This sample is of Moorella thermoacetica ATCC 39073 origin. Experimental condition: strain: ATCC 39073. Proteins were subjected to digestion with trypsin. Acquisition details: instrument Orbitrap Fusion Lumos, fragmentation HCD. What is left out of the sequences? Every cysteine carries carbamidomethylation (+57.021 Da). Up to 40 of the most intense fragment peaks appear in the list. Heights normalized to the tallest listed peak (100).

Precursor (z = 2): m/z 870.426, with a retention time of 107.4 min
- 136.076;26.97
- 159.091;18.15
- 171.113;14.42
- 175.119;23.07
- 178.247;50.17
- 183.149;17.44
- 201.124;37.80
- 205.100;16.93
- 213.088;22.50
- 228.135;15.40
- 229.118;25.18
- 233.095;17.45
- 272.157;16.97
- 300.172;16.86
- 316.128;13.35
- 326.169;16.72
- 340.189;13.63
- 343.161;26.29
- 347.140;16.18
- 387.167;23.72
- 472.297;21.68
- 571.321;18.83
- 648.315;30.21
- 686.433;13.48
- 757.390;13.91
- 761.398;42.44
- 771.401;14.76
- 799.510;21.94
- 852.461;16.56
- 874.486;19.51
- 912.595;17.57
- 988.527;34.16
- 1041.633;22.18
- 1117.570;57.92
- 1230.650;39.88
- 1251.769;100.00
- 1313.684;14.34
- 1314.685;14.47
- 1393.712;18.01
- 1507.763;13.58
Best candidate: TMNYLENLLAMAEAR
Probability correct: 99%
Modifications: none; Chemical formula: C74H122N20O24S2; Monoisotopic mass: 1738.8382 Da; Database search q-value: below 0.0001; Precursor neutral mass: 1738.837 Da; Order not fixed by the main ion series: T1-M2, A10-A14
Identified fragments:
| m/z | ion |
|---|---|
| 136.076 | immonium Y |
| 175.119 | y1 |
| 205.100 | a2 |
| 233.095 | b2 |
| 347.140 | b3 |
| 648.315 | y6 |
| 761.398 | y7 |
| 874.486 | y8 |
| 988.527 | y9 |
| 1117.570 | y10 |
| 1230.650 | y11 |
| 1393.712 | y12 |
| 1507.763 | y13 |
Probable co-eluting peptide: DLNFPIEIITIPTVR (2+, m/z 871.00): b2 229.118, b3 343.161, y7 799.510, y8 912.595, y9 1041.633, y11 1251.769